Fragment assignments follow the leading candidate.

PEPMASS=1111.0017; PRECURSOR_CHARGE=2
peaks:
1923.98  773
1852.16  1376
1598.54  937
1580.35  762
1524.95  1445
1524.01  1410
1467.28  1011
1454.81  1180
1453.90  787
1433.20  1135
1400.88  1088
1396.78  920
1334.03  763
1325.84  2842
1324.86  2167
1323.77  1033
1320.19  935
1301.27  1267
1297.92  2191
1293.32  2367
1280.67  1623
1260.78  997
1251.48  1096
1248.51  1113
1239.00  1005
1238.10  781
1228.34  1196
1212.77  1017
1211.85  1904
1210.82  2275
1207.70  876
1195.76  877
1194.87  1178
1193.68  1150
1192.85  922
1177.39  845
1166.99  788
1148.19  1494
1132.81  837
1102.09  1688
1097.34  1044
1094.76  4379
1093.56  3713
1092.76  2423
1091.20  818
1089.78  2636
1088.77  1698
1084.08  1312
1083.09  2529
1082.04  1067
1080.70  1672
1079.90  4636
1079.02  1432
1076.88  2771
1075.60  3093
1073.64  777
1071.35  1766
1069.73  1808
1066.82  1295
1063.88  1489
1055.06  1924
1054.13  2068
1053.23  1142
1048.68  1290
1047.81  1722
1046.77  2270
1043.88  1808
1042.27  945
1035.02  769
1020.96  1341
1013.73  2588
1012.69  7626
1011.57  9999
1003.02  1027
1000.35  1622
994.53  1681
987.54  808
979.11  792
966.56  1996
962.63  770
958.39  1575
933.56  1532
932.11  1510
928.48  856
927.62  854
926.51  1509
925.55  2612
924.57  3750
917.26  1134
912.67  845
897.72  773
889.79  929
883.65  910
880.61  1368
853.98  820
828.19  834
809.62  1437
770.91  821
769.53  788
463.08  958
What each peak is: 924.57 = y8, 1011.57 = y9 +S, 1324.86 = y12 +DVV, 769.53 = b8, 897.72 = b10 +GA, 1210.82 = b13 +DVV, 1297.92 = b14 +S, 994.53 = y9-NH3, 809.62 = b9-NH3, 880.61 = b10-NH3, 1094.76 = b12-NH3, 1192.85 = b13-H2O, 1193.68 = b13-NH3, 1453.90 = a16, 1102.09 = precursor-H2O^2, 925.55 = y8 iso1, 1211.85 = b13 iso1
Best candidate: QAVAQAEAGADVVSPSDMM(ox)DGR (prob. 45%); QAVAQAEAGADVVSPSDM(ox)MDGR (prob. 45%)
Precursor neutral mass: 2219.989 Da

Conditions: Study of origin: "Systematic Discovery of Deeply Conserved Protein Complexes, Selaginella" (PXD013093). The origin of the sample is Selaginella moellendorffii. The proteins had been digested by trypsin. Instrument: Orbitrap Fusion Lumos. Fragment masses are of low resolution, good to about 0.5 m/z.